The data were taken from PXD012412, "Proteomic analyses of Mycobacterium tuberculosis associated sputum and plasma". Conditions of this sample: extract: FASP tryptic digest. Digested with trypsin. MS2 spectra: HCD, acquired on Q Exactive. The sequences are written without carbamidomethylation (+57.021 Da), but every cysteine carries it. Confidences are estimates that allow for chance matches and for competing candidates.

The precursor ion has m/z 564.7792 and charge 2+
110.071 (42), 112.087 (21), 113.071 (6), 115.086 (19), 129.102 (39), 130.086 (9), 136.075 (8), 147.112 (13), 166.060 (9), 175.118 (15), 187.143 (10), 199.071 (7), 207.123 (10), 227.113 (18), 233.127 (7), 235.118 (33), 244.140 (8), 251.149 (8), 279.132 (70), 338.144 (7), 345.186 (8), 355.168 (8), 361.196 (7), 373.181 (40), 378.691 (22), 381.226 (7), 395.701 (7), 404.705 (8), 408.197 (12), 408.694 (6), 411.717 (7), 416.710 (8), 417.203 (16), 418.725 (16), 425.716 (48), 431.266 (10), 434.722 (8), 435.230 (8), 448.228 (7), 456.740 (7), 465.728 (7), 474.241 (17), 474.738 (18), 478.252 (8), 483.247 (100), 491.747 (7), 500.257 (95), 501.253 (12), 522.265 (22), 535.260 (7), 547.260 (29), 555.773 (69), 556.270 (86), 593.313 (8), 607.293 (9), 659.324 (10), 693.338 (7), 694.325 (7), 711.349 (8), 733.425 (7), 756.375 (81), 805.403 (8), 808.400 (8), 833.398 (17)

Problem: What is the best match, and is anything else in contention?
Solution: ESRPHSRPY (high)

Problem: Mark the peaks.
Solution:
| m/z | ion |
|---|---|
| 110.07 | imm. H |
| 112.09 | imm. R-NH3 |
| 136.08 | imm. Y |
| 199.07 | b2-H2O |
| 207.12 | internal PH-CO |
| 235.12 | internal PH |
| 244.14 | internal SR |
| 279.13 | y2 |
| 345.19 | a3 |
| 355.17 | b3-H2O |
| 373.18 | b3 |
| 378.69 | y6 2+ |
| 416.71 | b7-H2O 2+ |
| 417.20 | b7-NH3 2+ |
| 425.72 | b7 2+ |
| 435.23 | y3 |
| 448.23 | y7-NH3 2+ |
| 456.74 | y7 2+ |
| 465.73 | b8-NH3 2+ |
| 474.24 | b8 2+ |
| 474.74 | b8 2+ 13C |
| 478.25 | internal SRPH |
| 491.75 | y8-NH3 2+ |
| 500.26 | y8 2+ |
| 522.27 | y4 |
| 555.77 | precursor-H2O 2+ |
| 556.27 | precursor-NH3 2+ |
| 607.29 | b5 |
| 659.32 | y5 |
| 694.33 | b6 |
| 756.38 | y6 |
| 833.40 | b7-NH3 |

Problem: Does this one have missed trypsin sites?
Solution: It has none.

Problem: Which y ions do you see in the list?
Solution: y2, y3, y4, y5, y6, y7 and y8.